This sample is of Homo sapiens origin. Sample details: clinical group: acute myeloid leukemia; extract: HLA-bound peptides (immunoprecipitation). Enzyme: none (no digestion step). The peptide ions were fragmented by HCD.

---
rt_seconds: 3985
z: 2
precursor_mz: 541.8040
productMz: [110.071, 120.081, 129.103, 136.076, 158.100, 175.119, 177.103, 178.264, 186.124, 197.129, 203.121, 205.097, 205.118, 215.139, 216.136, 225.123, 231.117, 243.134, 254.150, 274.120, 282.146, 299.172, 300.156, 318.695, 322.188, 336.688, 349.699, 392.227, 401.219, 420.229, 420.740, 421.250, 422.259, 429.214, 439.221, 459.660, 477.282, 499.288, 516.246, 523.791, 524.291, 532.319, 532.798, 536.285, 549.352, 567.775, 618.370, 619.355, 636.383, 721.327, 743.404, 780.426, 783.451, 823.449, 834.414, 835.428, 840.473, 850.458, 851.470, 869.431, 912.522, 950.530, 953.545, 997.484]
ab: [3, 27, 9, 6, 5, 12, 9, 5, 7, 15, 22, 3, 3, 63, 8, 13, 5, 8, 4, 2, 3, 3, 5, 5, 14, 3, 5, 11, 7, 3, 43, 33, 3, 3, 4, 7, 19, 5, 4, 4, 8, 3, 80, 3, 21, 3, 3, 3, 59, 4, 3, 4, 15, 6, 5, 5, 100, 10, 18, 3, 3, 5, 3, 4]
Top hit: ELGFSKVFR [very high]
Chemical formula: C51H79N13O13
Theoretical neutral mass: 1081.5920 Da
Mass error: +1.3 ppm
Intensity explained: 70%
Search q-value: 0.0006
Protein: Ribonucleoside-diphosphate reductase subunit M2 (RRM2, P31350)
Protein positions: 334-342
Taxon: Homo sapiens
Precursor neutral mass: 1081.593 Da
Residues whose order the peaks leave open: K6-V7
Marked peaks: 120.081 (imm F) | 175.119 (y_1) | 177.103 (internal GF-CO) | 205.097 (internal GF) | 215.139 (a_2) | 216.136 (internal SK) | 225.123 (b_2-H2O) | 243.134 (b_2) | 282.146 (b_3-H2O) | 300.156 (b_3) | 318.695 (y_5^2) | 322.188 (y_2) | 392.227 (y_6^2) | 420.740 (y_7^2) | 429.214 (b_4-H2O) | 477.282 (y_8^2) | 516.246 (b_5-H2O) | 532.319 (y_4-NH3) | 532.798 (p-H2O^2) | 549.352 (y_4) | 618.370 (y_5-H2O) | 619.355 (y_5-NH3) | 636.383 (y_5) | 743.404 (b_7-H2O) | 783.451 (y_6) | 823.449 (y_7-NH3) | 840.473 (y_7)